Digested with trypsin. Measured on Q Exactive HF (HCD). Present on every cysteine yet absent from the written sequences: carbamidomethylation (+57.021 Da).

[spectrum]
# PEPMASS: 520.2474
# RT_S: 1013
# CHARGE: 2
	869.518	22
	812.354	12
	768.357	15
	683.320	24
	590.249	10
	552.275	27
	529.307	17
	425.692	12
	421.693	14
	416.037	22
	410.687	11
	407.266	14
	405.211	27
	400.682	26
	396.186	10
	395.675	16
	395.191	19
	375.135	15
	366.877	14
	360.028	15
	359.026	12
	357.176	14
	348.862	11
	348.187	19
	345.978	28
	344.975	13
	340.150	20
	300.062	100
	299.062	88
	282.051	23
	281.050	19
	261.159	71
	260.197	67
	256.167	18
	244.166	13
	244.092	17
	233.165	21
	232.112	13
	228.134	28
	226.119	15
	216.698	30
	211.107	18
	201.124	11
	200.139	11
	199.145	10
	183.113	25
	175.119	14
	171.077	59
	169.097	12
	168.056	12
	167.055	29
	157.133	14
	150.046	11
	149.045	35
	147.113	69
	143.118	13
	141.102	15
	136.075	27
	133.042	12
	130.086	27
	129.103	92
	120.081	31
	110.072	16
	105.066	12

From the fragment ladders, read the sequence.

In neutral form, the 2+ precursor at m/z 520.2474 has a mass of 1038.480 Da.

With water plus a proton (19.018) as the starting point, the y ladder from the C-terminus reads:
y1 147.113: +128.095 = K
y2 261.159: +114.046 = N
y3 348.187: +87.028 = S
y4 405.211: +57.024 = G
y5 552.275: +147.064 = F
y6 683.320: +131.045 = M
y7 812.354: +129.034 = E
Whole peptide (MH+) minus the last y ion: 227.13 = possibly A + R, or L/I + N, or Q + V (order not shown)

b ladder, starting at 1.007 for a proton, read from the N-terminus:
b2 228.134: +227.127 = possibly A + R, or L/I + N, or Q + V (order not shown)
b3 357.176: +129.042 = E

Sequence with mass gaps: [227.127 Da]EMFGSNK.

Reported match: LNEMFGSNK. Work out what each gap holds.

LN weighs 227.127, for the gap of 227.127.
Whole peptide: calculated 1038.480 Da, measured 1038.480.

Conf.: near certain, 99%
Matched peaks:
* 129.103 = y1-18
* 261.159 = y2
* 147.113 = y1
* 120.081 = Imm-F
* 228.134 = b2
* 130.086 = y1-17
* 552.275 = y5
* 405.211 = y4
* 683.320 = y6
* 340.150 = b3-17
* 348.187 = y3
* 211.107 = b2-17
* 375.135 = NEM internal
* 357.176 = b3
* 812.354 = y7
* 200.139 = a2